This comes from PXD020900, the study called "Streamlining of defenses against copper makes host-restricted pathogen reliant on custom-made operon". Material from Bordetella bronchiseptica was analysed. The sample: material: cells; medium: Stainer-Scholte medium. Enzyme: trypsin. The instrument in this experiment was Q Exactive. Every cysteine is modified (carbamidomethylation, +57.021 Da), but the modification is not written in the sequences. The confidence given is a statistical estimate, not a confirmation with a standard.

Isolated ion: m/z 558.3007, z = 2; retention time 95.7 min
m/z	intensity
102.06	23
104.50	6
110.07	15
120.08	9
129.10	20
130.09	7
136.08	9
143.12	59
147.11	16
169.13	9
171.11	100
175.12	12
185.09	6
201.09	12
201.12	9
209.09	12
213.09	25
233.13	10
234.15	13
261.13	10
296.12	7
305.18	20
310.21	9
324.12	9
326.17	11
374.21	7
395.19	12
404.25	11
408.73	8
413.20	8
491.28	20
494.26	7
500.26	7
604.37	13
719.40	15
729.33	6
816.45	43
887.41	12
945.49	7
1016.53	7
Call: VAEPDLSVASK [99%]
Mods: none
Cleavages seen: 10 of 10
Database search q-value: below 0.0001
From protein: oxoglutarate dehydrogenase (succinyl-transferring) (sucA, A0ABR4RIU2)
Location: 83-93
Observed mass: 1114.587 Da
Order not fixed by the main ion series: none
Marked peaks:
* 171.11 = b2
* 143.12 = a2
* 816.45 = y8
* 213.09 = int. PD
* 102.06 = Imm-E
* 491.28 = y5
* 305.18 = y3
* 129.10 = y1-18
* 147.11 = y1
* 719.40 = y7
* 604.37 = y6
* 234.15 = y2
* 201.09 = int. AE
* 326.17 = int. PDL
* 404.25 = y4
* 201.12 = int. LS
* 408.73 = y8^2
* 413.20 = int. PDLS
* 500.26 = y10-17^2
* 1016.53 = y10
* 945.49 = y9
* 130.09 = y1-17
* 185.09 = int. PD-28